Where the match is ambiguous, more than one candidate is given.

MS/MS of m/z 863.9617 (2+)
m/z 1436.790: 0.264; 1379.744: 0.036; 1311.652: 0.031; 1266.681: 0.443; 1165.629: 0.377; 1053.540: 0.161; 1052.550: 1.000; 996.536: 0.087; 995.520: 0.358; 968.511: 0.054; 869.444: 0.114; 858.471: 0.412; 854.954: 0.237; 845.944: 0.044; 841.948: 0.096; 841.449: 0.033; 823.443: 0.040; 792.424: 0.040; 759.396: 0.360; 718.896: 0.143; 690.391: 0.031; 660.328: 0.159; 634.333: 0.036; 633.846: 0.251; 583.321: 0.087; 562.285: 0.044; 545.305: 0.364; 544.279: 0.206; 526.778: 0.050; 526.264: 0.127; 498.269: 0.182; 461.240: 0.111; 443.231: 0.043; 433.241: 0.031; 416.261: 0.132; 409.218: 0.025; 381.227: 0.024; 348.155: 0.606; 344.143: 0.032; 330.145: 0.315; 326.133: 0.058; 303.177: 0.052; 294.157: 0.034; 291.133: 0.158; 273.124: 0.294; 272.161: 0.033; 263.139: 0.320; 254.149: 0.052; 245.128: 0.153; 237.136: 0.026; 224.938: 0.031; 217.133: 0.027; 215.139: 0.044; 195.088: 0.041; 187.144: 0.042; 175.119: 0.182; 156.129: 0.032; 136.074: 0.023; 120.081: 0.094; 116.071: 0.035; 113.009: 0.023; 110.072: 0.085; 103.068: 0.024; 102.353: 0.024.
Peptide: [Acetyl]-TFGLTLGHVVDEIQR
ID confidence: fair, 80%
Precursor neutral mass: 1725.909 Da
Annotation:
110.072,H immonium
116.071,a1
120.081,F immonium
175.119,y1
187.144,int LT-CO
195.088,int GH
215.139,int LT
237.136,int HV
254.149,int GLT-H2O
263.139,a2
272.161,int GLT
273.124,b2-H2O
291.133,b2
294.157,int GHV
303.177,y2
326.133,int VDE-H2O
330.145,b3-H2O
344.143,int VDE
348.155,b3
409.218,int TLGH
416.261,y3
443.231,b4-H2O
461.240,b4
498.269,y8++
526.778,y9++
544.279,b5-H2O
545.305,y4
562.285,b5
583.321,y10++
633.846,y11++
660.328,y5
690.391,y12++
718.896,y13++
759.396,y6
792.424,y14++
841.449,y7-NH3
854.954,prec-H2O++
858.471,y7
869.444,b8
968.511,b9
995.520,y8
1052.550,y9
1165.629,y10
1266.681,y11
1311.652,b12
1379.744,y12
1436.790,y13

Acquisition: The sample was sourced from Homo sapiens. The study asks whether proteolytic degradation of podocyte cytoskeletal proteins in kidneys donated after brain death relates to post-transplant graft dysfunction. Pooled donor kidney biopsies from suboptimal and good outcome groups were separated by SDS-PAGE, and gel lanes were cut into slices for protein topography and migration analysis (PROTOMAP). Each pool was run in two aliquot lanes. The sample: run type: fraction series; material: kidney cortex biopsy, pooled; fraction: gel slice 09. The sample was digested using trypsin. The peptides were measured on Q Exactive HF.